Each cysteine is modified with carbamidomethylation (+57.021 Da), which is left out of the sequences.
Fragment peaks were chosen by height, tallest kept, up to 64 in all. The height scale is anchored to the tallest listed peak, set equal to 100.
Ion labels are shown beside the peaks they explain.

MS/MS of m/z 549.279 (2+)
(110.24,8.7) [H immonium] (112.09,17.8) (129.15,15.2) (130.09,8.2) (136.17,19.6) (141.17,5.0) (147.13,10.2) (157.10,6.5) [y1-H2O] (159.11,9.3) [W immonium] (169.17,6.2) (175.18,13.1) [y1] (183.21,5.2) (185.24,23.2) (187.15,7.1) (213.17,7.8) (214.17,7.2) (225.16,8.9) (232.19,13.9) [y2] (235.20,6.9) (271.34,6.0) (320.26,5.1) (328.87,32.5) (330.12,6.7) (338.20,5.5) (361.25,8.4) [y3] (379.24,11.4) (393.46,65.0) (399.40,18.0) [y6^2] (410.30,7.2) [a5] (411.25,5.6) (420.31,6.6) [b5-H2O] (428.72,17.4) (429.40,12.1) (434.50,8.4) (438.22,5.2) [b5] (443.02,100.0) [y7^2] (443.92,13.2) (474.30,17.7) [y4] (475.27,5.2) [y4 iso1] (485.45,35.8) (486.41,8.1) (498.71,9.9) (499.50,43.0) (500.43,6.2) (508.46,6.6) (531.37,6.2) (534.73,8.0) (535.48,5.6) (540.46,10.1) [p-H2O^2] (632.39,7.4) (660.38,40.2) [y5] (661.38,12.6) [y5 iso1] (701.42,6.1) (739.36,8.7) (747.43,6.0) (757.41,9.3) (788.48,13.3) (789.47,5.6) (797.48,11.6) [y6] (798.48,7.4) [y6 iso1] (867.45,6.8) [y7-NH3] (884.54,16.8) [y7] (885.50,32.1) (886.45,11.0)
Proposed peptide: GGVSHWLEGR
Assignment confidence: 99%
Mods: none
Molecular formula: C48H72N16O14
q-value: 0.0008
Protein match: Uncharacterized protein YffS (yffS, P76550)
Location: 52-61
Order not fixed by the main ion series: G1-V3

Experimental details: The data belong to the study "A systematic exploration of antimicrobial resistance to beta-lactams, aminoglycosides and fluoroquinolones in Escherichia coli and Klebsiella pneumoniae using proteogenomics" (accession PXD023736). organism=Escherichia coli. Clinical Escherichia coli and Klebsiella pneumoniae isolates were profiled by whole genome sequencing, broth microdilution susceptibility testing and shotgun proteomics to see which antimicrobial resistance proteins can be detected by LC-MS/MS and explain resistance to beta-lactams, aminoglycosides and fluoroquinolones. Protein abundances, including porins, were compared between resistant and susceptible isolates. Recorded for this sample: material: cell pellet; medium: Mueller-Hinton II broth; time: overnight culture. Protease: trypsin. Instrument: Orbitrap Fusion Lumos, HCD. Fragments were measured at unit resolution, so match them within 0.5 m/z.